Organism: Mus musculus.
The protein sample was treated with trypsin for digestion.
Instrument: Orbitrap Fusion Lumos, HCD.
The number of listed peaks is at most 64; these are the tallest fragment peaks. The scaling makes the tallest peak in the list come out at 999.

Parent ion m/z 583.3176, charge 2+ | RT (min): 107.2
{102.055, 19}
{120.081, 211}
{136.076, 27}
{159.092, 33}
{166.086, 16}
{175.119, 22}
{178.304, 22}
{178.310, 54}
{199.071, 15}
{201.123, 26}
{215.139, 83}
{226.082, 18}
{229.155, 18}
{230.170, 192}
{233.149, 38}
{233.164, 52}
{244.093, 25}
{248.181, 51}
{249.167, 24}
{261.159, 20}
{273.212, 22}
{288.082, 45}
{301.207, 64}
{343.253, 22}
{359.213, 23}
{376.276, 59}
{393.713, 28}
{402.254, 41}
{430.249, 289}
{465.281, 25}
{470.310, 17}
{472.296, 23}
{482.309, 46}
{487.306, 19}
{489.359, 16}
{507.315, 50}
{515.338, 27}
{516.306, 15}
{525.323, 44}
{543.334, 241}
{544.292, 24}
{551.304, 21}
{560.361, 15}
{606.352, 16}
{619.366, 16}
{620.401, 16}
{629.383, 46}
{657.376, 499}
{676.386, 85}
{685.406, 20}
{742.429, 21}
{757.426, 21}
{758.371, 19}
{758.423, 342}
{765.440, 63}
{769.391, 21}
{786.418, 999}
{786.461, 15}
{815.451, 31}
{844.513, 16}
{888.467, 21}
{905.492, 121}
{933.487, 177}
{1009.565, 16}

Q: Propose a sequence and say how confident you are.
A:
* [TMT6plex]-AELNEFLT | high

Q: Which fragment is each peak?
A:
102.055 y1-H2O
120.081 immonium F
215.139 y2-H2O
226.082 internal-NE-H2O
230.170 whole tag
233.149 y2
233.164 internal-FL-CO
244.093 internal-NE
261.159 internal-FL
273.212 a1
301.207 b1
402.254 a2
430.249 b2
515.338 a3
525.323 b3-H2O
543.334 b3
629.383 a4
657.376 b4
758.423 a5
769.391 b5-NH3
786.418 b5
905.492 a6
933.487 b6